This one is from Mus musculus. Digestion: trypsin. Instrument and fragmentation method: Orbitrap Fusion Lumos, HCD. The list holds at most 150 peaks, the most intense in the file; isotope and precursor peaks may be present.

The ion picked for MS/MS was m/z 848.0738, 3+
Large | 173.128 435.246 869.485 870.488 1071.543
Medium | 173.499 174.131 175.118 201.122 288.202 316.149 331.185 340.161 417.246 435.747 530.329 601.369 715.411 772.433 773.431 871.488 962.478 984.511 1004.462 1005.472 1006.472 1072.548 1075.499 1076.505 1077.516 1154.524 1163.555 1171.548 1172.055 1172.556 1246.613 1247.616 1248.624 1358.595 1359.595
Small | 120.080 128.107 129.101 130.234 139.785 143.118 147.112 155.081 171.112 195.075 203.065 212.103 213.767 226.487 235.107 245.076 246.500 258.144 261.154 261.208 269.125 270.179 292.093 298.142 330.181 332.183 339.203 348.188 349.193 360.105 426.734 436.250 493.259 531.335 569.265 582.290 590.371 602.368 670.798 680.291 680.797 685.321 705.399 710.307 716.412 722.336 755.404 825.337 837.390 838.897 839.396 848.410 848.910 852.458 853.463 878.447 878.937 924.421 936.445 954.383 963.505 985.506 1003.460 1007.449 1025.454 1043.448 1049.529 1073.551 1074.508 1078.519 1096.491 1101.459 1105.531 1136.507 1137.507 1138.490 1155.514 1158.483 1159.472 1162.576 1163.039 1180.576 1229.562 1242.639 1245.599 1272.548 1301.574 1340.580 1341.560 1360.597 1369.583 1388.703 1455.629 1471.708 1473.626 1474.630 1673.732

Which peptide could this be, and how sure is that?
SIDEDNLHTEFGISDPGNAIEIR (very high)

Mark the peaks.
869.485 is y8; 173.128 is a2; 870.488 is y8 M+1; 435.246 is y8^2+; 1071.543 is y10; 435.747 is y8^2+ M+1; 772.433 is y7; 201.122 is b2; 1072.548 is y10 M+1; 1358.595 is b12; 1172.055 is y21^2+ M+1; 288.202 is y2; 715.411 is y6; 984.511 is y9; 1172.556 is y21^2+ M+2; 417.246 is y3; 530.329 is y4; 601.369 is y5; 1359.595 is b12 M+1; 871.488 is y8 M+2; 1171.548 is y21^2+; 175.118 is y1; 316.149 is b3; 174.131 is a2 M+1; 773.431 is y7 M+1; 340.161 is internal-PGNA; 120.080 is imm. F; 1163.039 is y21-NH3^2+; 852.458 is y8-NH3; 1301.574 is b11; 269.125 is internal-PGN; 1360.597 is b12 M+2; 1105.531 is y20-NH3^2+; 143.118 is internal-GI-CO; 426.734 is y8-NH3^2+; 1007.449 is b9-H2O; 985.506 is y9 M+1; 1073.551 is y10 M+2; 602.368 is y5 M+1; 171.112 is internal-GI; 245.076 is internal-DE; 1340.580 is b12-H2O; 716.412 is y6 M+1; 1341.560 is b12-NH3; 436.250 is y8^2+ M+2; 155.081 is internal-PG; 853.463 is y8-NH3 M+1; 531.335 is y4 M+1; 755.404 is y7-NH3; 1025.454 is b9; 878.447 is y16^2+; 1388.703 is y13; 360.105 is internal-DED; 582.290 is internal-PGNAIE; 1673.732 is b15; 203.065 is internal-SD; 670.798 is b12-H2O^2+; 258.144 is internal-GIS; 298.142 is b3-H2O

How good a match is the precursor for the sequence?
The mass error is +0.5 ppm, as the calculated m/z is 848.0734.

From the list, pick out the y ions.
y1, y2, y3, y4, y5, y6, y7, y8, y9, y10, y13, y16 and y21.

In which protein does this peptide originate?
Immunity-related GTPase family M protein 2 (Irgm2, A0A140LIF8), residues 270 to 292; it is shared, with other genes numbering 1.